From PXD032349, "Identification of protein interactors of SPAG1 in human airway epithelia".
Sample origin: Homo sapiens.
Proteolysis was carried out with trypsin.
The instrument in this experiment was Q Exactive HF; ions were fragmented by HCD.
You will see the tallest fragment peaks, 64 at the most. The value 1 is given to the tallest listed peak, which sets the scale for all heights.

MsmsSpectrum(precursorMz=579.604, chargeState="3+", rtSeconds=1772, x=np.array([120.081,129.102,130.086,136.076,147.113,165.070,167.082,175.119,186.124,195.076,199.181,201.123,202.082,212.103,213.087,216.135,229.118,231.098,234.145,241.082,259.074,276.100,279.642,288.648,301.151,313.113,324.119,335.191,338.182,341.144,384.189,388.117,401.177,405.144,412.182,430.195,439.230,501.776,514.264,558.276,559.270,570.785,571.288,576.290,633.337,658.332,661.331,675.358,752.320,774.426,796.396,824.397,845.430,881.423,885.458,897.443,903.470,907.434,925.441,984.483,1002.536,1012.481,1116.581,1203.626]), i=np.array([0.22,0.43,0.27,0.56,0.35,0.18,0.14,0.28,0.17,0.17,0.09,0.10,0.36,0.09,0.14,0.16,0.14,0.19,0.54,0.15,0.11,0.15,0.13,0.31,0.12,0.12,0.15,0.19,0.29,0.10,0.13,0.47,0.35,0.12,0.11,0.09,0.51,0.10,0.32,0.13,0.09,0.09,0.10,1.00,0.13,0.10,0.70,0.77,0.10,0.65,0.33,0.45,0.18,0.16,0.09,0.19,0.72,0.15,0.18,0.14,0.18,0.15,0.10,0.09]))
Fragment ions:
- y(1), 175.119
- y(2), 338.182
- y(3), 439.230
- y(4), 576.290
- y(4) 2+, 288.648
- y(5), 675.358
- y(6), 774.426
- y(7), 903.470
- y(8), 1002.536
- y(8) 2+, 501.776
- y(9), 1116.581
- y(4)-H2O, 558.276
- y(4)-H2O 2+, 279.642
- y(5)-NH3, 658.332
- y(7)-H2O, 885.458
- b(2)-H2O, 241.082
- b(3)-H2O, 388.117
- a(2), 231.098
- internal VE-CO, 201.123
- internal SN, 202.082
- internal VE, 229.118
- internal M[Oxidation]Q, 276.100
- internal SNV, 301.151
- internal EM[Oxidation]Q, 405.144
- internal SNVE, 430.195
- imm. Y, 136.076
Likeliest peptide: EEM[Oxidation]QSNVEVVHTYR, confident
Formula: C72H113N21O27S; Explained intensity: 50%; Cleavages seen: 9 of 13; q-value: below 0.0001; Source protein: Protein NDRG1 (NDRG1, Q92597); Location: 199-212; Observed mass: 1735.790 Da; Order not shown by the fragments: E1-S5
Probable co-eluting peptide: REDIFYTSK, charge 2, m/z 579.79; its peaks: y(1) 147.113, y(2) 234.145, y(3) 335.191, b(3) 401.177, b(4) 514.264, b(5) 661.331, b(6) 824.397, b(7) 925.441, b(8) 1012.481